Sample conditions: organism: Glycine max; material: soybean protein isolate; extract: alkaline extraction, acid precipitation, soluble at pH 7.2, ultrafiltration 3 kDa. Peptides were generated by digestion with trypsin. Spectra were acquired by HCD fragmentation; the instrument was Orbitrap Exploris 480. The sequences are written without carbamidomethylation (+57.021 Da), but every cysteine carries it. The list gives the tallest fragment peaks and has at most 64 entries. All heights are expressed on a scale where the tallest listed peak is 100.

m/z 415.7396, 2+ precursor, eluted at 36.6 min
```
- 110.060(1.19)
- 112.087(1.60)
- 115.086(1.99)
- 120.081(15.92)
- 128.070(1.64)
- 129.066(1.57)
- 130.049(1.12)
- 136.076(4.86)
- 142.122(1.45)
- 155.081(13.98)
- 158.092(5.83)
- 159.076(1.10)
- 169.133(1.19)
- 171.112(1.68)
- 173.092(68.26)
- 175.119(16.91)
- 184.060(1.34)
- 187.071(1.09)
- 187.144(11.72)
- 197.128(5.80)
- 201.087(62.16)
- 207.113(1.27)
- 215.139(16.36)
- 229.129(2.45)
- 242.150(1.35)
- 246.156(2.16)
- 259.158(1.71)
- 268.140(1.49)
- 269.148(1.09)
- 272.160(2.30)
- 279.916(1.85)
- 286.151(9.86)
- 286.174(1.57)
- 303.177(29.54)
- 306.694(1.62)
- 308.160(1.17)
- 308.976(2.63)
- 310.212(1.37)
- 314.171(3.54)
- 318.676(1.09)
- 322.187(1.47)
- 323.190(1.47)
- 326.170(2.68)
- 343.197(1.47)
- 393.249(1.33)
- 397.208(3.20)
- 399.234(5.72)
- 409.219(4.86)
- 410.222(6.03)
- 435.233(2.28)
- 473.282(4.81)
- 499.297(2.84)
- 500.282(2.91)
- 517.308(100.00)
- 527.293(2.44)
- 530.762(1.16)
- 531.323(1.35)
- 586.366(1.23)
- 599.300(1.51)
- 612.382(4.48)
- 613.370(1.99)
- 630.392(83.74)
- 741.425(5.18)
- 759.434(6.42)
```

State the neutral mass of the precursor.
By the relation M = (m/z − 1.00728) × 2, M is 829.465 Da.

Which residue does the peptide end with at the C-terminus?
Arginine, i.e. R.

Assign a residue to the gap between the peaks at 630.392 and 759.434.
With a residue mass of 129.043, glutamate (E) matches the gap of 129.042.

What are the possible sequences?
AEITLGAR
Confidence: almost certain, 98%

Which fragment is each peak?
112.087 imm R-NH3; 129.066 int(GA); 158.092 y1-NH3; 171.112 int(LG); 173.092 a2; 175.119 y1; 187.144 int(IT-CO); 197.128 int(IT-H2O); 201.087 b2; 215.139 int(IT); 229.129 y2-NH3; 242.150 int(LGA); 246.156 y2; 259.158 y5^2+; 272.160 int(TLG); 286.151 y3-NH3; 286.174 a3; 303.177 y3; 306.694 y6-H2O^2+; 314.171 b3; 343.197 int(TLGA); 397.208 b4-H2O; 399.234 y4-NH3; 499.297 y5-H2O; 500.282 y5-NH3; 517.308 y5; 612.382 y6-H2O; 613.370 y6-NH3; 630.392 y6; 741.425 y7-H2O; 759.434 y7

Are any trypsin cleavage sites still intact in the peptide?
The peptide contains none.

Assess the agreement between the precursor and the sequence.
Taking 415.7402 as the calculated m/z, the error equals -1.3 ppm.

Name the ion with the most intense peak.
It is y5 at m/z 517.308: the last 5 residues (TLGAR), charge 1+.